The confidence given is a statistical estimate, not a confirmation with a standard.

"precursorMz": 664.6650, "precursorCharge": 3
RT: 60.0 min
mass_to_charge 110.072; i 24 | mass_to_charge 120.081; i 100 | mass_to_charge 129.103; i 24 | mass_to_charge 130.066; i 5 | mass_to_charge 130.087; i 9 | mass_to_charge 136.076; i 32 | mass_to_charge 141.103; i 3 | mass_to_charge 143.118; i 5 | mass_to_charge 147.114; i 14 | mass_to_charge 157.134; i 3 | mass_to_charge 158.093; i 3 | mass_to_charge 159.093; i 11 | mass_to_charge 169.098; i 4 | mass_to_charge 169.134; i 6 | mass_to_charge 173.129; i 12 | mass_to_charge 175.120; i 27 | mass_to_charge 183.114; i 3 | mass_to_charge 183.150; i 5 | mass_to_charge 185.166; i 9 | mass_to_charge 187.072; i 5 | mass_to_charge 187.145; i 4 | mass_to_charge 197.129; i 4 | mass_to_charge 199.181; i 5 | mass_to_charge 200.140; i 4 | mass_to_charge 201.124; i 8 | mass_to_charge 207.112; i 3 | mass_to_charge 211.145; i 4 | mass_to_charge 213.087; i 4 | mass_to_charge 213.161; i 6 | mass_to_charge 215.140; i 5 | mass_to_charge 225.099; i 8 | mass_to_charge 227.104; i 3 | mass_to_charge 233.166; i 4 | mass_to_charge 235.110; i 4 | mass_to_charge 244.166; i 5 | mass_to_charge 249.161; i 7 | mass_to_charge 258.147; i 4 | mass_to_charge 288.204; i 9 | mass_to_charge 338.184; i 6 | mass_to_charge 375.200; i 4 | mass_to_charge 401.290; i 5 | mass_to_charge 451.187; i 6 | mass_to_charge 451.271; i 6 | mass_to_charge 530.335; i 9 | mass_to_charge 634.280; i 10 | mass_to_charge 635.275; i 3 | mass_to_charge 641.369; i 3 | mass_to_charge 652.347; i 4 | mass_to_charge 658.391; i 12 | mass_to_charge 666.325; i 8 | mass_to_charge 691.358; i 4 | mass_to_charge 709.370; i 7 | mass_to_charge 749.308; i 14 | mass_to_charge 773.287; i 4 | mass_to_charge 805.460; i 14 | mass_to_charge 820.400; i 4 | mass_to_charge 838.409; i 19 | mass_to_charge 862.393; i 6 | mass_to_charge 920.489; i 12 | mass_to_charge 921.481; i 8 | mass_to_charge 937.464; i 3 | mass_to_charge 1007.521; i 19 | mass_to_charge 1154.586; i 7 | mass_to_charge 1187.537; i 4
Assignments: {"y1": 175.120, "y2": 288.204, "y3": 401.290, "y4": 530.335, "y5": 658.391, "y6": 805.460, "y7": 920.489, "y8": 1007.521, "y9": 1154.586, "b2": 225.099, "b3": 338.184, "b4": 451.271, "b7": 652.347, "b8": 709.370, "b9": 838.409, "b12": 1187.537, "y1-NH3": 158.093, "y5-NH3": 641.369, "b8-H2O": 691.358, "b9-H2O": 820.400, "internal SL-CO": 173.129, "internal SL-H2O": 183.114, "internal GE": 187.072, "internal SL": 201.124, "internal FS-CO": 207.112, "internal FS": 235.110, "immonium H": 110.072, "immonium F": 120.081}
Peptide matches:
  HSLIGGSGEFSDFQEILR	confident, 99%
Error: -0.8 ppm; Share of listed intensity explained: 57%; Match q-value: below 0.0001; Precursor neutral mass: 1990.973 Da

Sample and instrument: Cleavage enzyme: trypsin. For these spectra the fragmentation method was HCD.